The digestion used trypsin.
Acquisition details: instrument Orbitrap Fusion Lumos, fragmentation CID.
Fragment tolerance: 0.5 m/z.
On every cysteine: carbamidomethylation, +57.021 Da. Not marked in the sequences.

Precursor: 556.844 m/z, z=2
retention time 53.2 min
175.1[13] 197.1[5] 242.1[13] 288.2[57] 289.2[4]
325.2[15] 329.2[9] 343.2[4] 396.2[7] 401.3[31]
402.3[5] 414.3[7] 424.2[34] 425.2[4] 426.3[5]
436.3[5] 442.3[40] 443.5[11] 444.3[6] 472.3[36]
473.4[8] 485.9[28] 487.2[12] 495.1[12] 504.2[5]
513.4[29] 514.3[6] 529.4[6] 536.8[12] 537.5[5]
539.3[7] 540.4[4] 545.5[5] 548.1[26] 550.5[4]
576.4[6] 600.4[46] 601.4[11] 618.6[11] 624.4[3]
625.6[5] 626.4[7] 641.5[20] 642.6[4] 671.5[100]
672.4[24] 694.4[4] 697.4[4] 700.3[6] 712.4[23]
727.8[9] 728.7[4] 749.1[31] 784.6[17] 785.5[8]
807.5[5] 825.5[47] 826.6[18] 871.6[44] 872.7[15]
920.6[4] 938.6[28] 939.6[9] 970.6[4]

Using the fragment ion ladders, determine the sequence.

At charge 2+, a precursor m/z of 556.844 gives a neutral mass of 1111.673 Da.

Stepping through the y ions from the C-terminus, beginning from water plus a proton (19.018):
y1 175.1: +156.1 = R
y2 288.2: +113.1 = L/I
y3 401.3: +113.1 = L/I
y4 472.3: +71.0 = A
y5 600.4: +128.1 = K/Q
y6 671.5: +71.1 = A
y7 784.6: +113.1 = L/I
y8 871.6: +87.0 = S
y9 970.6: +99.0 = V
End of the y ladder to MH+: 142.1 = a mass that would fit A + A

b series, read from the N-terminus, starting from a proton (1.007):
b? 242.1: +241.1 = a gap (could be K/Q + L/I, in either order)
b? 329.2: +87.1 = S
b? 442.3: +113.1 = L/I
b? 513.4: +71.1 = A
b? 641.5: +128.1 = K/Q
b? 712.4: +70.9 = A
b? 825.5: +113.1 = L/I
b? 938.6: +113.1 = L/I
MH+ - H2O - last b ion: 156.1 = R

What the steps support is [142.1]VSLA(K/Q)ALLR; they leave the rest open. Leu and Ile weigh the same, so both are written L.

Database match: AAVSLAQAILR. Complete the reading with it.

- AA: calculated 142.074, observed 142.1
The whole peptide comes to 1111.671 Da, against 1111.673 measured.

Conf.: 0.99
Peak labels: [(175.1, "y1"), (242.1, "b3"), (288.2, "y2"), (329.2, "b4"), (401.3, "y3"), (402.3, "y3 isotope"), (414.3, "a5"), (424.2, "b5-H2O"), (425.2, "b5-H2O isotope"), (442.3, "b5"), (443.5, "b5 isotope"), (472.3, "y4"), (473.4, "y4 isotope"), (485.9, "y9++"), (513.4, "b6"), (514.3, "b6 isotope"), (548.1, "prec-H2O++"), (600.4, "y5"), (601.4, "y5 isotope"), (624.4, "b7-NH3"), (641.5, "b7"), (642.6, "b7 isotope"), (671.5, "y6"), (672.4, "y6 isotope"), (694.4, "b8-H2O"), (712.4, "b8"), (784.6, "y7"), (785.5, "y7 isotope"), (807.5, "b9-H2O"), (825.5, "b9"), (826.6, "b9 isotope"), (871.6, "y8"), (872.7, "y8 isotope"), (920.6, "b10-H2O"), (938.6, "b10"), (939.6, "b10 isotope"), (970.6, "y9")]